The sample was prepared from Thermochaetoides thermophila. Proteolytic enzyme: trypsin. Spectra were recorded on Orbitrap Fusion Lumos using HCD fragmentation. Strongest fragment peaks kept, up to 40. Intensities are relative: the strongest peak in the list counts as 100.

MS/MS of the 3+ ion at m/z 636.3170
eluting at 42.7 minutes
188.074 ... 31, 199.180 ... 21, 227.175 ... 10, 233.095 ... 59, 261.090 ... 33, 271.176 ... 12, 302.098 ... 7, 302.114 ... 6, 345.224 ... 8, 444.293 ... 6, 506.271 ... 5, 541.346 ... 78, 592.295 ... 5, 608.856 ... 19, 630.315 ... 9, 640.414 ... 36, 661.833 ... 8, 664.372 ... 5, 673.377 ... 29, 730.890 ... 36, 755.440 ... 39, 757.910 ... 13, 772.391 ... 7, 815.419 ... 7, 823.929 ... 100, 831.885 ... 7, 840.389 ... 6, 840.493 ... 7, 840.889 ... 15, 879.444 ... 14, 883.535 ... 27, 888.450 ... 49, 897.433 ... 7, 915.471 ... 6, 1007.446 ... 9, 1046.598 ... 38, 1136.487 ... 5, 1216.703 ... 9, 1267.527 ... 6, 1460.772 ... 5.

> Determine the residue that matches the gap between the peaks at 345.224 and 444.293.
The gap amounts to 99.069; the matching residue is valine (V) at residue mass 99.068.

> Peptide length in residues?
It contains 16 residues.

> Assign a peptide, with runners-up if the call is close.
MEWDEGLYKDVPVGIR [0.99]

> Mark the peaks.
233.095 (a2), 261.090 (b2), 271.176 (y5^2), 302.098 (int. DEG), 302.114 (int. WD), 345.224 (y3), 444.293 (y4), 541.346 (y5), 608.856 (y11^2), 630.315 (prec-H2O^3), 640.414 (y6), 664.372 (y12-H2O^2), 673.377 (y12^2), 730.890 (y13^2), 755.440 (y7), 815.419 (y14-NH3^2), 823.929 (y14^2), 879.444 (y15-H2O^2), 883.535 (y8), 888.450 (y15^2), 1046.598 (y9), 1216.703 (y11), 1267.527 (b10), 1460.772 (y13)